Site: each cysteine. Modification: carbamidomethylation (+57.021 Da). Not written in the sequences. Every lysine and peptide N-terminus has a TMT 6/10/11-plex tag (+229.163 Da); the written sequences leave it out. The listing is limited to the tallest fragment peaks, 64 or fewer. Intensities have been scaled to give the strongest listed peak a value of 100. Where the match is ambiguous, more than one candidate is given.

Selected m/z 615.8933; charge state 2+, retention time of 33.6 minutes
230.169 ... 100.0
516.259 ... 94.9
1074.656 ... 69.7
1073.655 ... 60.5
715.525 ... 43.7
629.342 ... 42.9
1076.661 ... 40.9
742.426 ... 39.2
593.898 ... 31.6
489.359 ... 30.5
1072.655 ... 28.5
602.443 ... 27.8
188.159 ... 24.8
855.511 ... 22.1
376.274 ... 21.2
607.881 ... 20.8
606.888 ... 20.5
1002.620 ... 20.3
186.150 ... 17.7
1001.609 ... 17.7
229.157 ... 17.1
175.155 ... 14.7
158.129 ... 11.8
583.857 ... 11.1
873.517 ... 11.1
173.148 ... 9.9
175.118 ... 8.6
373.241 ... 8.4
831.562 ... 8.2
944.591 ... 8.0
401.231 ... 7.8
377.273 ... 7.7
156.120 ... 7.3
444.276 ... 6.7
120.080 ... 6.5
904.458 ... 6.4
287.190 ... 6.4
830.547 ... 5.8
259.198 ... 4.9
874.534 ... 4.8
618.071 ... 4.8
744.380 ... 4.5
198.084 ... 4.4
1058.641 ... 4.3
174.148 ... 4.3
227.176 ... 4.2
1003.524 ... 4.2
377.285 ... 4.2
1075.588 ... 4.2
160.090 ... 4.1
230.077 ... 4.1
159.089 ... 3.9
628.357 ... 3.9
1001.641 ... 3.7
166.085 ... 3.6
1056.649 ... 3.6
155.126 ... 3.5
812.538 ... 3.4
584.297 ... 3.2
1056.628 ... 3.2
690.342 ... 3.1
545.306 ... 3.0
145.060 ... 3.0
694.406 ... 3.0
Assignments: 376.27 (y1 +K) | 489.36 (y2 +L) | 602.44 (y3 +L) | 715.53 (y4 +I) | 830.55 (y5 +D) | 944.59 (y6 +N) | 287.19 (b1 +G) | 401.23 (b2 +N) | 516.26 (b3 +D) | 629.34 (b4 +I) | 742.43 (b5 +L) | 855.51 (b6 +L) | 812.54 (y5-H2O) | 259.20 (a1) | 373.24 (a2) | 606.89 (p-H2O 2+) | 230.17 (tag ion)
Suggested sequence: GNDILLK (near certain, 98%)
Calculated mass: 1229.7749 Da
Error: -2.3 ppm
Explained intensity: 47%
Source protein: SSD domain-containing protein (HaLaN_03903, A0A699YLX5)
Protein positions: 757-763
Measured neutral mass: 1229.772 Da
Order taken from the database: none

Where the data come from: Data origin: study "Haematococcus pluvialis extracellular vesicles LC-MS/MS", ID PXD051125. The sample: organism: Haematococcus pluvialis; material: extracellular vesicles from culture medium; treatment: high light (350 µmol/m2/s) and sodium acetate (45 mM) stress; extract: exosome protein extraction kit, tryptic peptides; method: TMT labelling, HPLC fractionation, LC-MS/MS. enzyme=trypsin.